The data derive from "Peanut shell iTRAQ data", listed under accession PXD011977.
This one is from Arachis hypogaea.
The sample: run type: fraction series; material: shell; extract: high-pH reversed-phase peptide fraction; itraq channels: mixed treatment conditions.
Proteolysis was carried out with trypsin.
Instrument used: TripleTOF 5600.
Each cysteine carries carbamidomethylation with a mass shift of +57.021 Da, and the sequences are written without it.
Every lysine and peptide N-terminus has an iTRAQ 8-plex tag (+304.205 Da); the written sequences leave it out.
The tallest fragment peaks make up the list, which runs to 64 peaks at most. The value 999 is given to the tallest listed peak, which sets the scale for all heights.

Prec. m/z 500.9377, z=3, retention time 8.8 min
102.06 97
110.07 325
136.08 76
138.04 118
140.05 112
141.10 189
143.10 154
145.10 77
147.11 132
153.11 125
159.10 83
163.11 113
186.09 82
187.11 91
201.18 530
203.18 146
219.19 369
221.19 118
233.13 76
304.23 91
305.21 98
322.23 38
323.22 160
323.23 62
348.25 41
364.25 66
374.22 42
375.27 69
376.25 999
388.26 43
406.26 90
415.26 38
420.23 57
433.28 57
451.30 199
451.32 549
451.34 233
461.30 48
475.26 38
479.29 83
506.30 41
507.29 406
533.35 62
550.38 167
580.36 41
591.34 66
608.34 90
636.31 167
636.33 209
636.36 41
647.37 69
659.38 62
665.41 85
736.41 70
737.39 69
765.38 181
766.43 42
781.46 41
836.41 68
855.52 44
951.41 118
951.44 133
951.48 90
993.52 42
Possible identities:
* AMEEADVK, 0.99
Modified residues: only the fixed ones
Calculated monoisotopic mass: 1499.8115 Da
Bond coverage: 7 of 7
Labelled peaks:
348.25  a1
376.25  b1
451.32  y1
479.29  a2
507.29  b2
533.35  y2-NH3
550.38  y2
608.34  a3
636.33  b3
665.41  y3
765.38  b4
836.41  b5
951.44  b6